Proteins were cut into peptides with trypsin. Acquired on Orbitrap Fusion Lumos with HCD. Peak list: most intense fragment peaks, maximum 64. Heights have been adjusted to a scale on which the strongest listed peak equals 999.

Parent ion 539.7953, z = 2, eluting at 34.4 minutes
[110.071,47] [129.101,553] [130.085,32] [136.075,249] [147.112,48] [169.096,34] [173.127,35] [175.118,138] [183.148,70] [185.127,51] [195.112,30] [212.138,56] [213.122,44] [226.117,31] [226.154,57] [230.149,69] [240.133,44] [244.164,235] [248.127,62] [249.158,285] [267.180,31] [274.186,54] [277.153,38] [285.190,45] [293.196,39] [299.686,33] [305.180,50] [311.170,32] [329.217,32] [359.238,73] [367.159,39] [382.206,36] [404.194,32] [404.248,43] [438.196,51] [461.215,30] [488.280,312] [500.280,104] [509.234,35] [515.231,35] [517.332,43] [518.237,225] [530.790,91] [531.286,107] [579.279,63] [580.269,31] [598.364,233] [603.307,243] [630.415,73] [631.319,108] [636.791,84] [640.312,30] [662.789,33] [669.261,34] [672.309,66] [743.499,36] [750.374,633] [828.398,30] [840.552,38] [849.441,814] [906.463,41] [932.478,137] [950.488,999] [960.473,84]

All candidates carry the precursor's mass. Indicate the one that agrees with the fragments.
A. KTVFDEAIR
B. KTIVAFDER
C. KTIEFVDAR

A. A count of matched b and y ions gives 9 for A, 4 for B and 4 for C.

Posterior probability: 99%
Peak labels: 175.118 is y1, 359.238 is y3, 488.280 is y4, 603.307 is y5, 750.374 is y6, 849.441 is y7, 950.488 is y8, 230.149 is b2, 329.217 is b3, 932.478 is y8-18, 212.138 is b2-18, 213.122 is b2-17, 530.790 is precursor-18^2+, 531.286 is precursor-17^2+, 185.127 is int AI